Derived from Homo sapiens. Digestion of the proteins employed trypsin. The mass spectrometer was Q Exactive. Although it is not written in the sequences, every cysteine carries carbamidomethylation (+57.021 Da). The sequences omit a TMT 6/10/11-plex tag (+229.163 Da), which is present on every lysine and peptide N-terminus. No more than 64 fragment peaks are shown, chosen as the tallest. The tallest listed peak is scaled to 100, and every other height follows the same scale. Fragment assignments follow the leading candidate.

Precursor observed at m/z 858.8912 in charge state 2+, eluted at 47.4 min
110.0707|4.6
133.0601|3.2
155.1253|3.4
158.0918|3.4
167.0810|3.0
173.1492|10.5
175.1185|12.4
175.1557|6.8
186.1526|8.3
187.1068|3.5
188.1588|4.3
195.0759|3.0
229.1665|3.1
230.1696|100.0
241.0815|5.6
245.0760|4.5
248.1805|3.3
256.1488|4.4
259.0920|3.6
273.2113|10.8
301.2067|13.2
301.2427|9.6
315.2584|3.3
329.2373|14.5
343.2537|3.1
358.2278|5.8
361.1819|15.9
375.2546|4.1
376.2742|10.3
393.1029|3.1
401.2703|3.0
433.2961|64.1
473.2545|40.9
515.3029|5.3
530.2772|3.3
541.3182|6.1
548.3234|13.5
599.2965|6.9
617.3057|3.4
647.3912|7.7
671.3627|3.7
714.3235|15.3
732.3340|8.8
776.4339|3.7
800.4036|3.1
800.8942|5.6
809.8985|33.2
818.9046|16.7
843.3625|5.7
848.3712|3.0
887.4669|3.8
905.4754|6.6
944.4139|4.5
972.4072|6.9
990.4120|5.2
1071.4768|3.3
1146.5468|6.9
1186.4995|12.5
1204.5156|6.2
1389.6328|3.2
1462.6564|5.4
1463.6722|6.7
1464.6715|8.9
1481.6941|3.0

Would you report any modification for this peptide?
Yes, this peptide has phosphorylation on S5.

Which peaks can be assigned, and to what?
y1+ at 376.2742, y2+ at 433.2961, y3+ at 548.3234, y4+ at 647.3912, y5+ at 776.4339, y6+ at 905.4754, b1+ at 301.2067, b2+ at 358.2278, b3+ at 473.2545, b4+ at 530.2772, y6-H2O+ at 887.4669, y9-H3PO4+ at 1146.5468, b5-H3PO4+ at 599.2965, b6-H3PO4+ at 714.3235, b7-H3PO4+ at 843.3625, b8-H3PO4+ at 972.4072, b9-H3PO4+ at 1071.4768, b10-H3PO4+ at 1186.4995, a1+ at 273.2113, prec-H3PO4++ at 809.8985, internal-EE-H2O at 241.0815, internal-DE at 245.0760, internal-EE at 259.0920, intact tag at 230.1696

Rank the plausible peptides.
AGDGS[Phospho]DEEVDGK (prob. 0.99)

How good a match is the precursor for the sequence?
m/z calculated: 858.8901. Resulting error: +1.3 ppm.

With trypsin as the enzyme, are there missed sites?
Zero missed sites.